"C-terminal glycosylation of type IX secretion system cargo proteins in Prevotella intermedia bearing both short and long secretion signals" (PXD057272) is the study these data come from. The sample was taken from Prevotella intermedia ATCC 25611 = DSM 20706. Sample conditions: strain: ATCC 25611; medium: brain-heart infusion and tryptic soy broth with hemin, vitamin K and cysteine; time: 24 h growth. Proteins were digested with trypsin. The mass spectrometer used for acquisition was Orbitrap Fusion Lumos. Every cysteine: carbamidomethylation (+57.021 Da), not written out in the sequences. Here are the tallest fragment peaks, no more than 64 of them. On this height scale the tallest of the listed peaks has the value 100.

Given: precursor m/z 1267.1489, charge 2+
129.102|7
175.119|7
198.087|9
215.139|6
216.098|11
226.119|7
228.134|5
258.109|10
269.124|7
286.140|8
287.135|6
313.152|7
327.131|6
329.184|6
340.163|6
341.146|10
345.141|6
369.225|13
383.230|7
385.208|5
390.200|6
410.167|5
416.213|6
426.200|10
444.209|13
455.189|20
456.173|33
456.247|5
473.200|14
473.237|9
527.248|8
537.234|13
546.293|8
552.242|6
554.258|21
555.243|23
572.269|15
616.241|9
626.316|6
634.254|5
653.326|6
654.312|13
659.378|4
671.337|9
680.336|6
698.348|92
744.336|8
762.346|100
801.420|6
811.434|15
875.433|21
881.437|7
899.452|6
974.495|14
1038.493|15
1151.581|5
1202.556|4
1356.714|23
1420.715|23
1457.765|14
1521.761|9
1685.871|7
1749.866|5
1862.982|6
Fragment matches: 390.200 [y4]; 537.234 [y5 +M[Oxidation]]; 762.346 [y7 +PQ]; 875.433 [y8 +L]; 1038.493 [y9 +Y]; 1151.581 [y10 +I]; 1420.715 [y13 +PTA]; 1521.761 [y14 +T]; 1749.866 [y16 +DI]; 1862.982 [y17 +L]; 216.098 [b2 +QS]; 287.135 [b3 +A]; 473.200 [b5 +AD]; 572.269 [b6 +V]; 671.337 [b7 +V]; 899.452 [b9 +LD]; 129.102 [y1-H2O]; 473.237 [y5-CH4SO]; 698.348 [y7-CH4SO]; 744.336 [y7-H2O]; 811.434 [y8-CH4SO]; 974.495 [y9-CH4SO]; 1356.714 [y13-CH4SO]; 1457.765 [y14-CH4SO]; 1685.871 [y16-CH4SO]; 198.087 [b2-H2O]; 269.124 [b3-H2O]; 340.163 [b4-H2O]; 341.146 [b4-NH3]; 455.189 [b5-H2O]; 456.173 [b5-NH3]; 554.258 [b6-H2O]; 555.243 [b6-NH3]; 653.326 [b7-H2O]; 654.312 [b7-NH3]; 881.437 [b9-H2O]; 215.139 [internal IT]; 226.119 [internal PQ]; 258.109 [internal AAD]; 286.140 [internal ADV]; 345.141 [internal SAAD]; 383.230 [internal PTAI]; 385.208 [internal ADVV]; 546.293 [internal PTAIY]; 616.241 [internal PQM[Oxidation]GGE]; 659.378 [internal PTAIYL]
Ranked matches:
* QSAADVVLDITPTAIYLPQM[Oxidation]GGEK: 0.99
Modifications: oxidation on M20
Chemical formula: C111H181N27O38S
Calculated monoisotopic mass: 2532.2782 Da
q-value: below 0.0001